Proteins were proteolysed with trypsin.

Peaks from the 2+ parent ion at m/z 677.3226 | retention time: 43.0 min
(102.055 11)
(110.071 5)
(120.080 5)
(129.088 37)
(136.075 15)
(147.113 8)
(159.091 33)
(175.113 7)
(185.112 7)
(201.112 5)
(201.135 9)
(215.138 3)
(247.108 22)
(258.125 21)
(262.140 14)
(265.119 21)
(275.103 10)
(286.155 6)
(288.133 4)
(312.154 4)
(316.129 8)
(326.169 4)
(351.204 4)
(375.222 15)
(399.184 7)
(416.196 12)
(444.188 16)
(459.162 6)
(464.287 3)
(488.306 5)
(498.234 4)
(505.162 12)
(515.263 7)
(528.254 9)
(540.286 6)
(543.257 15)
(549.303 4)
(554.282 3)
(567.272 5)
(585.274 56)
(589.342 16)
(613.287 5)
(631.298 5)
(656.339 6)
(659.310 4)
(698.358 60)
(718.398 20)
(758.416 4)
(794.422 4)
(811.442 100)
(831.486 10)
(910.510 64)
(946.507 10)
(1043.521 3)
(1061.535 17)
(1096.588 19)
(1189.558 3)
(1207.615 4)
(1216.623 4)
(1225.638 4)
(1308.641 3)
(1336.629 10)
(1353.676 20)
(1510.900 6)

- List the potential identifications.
  EYDDLETIIDK
Confidence: 99%
Could also be: none close

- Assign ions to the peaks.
  102.055 a1
136.075 Y immonium
147.113 y1
262.140 y2
265.119 a2
275.103 b2-H2O
375.222 y3
488.306 y4
505.162 b4-H2O
718.398 y6
831.486 y7
946.507 y8
1043.521 y9-H2O
1061.535 y9

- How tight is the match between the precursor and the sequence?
  With a calculated m/z of 677.3246, the error comes to -3.0 ppm.

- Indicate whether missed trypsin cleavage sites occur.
  Zero missed sites.

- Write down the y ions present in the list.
  y1, y2, y3, y4, y6, y7, y8 and y9.

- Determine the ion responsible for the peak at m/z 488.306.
  m/z 488.306 represents y4, namely the last 4 residues (IIDK), charge 1+.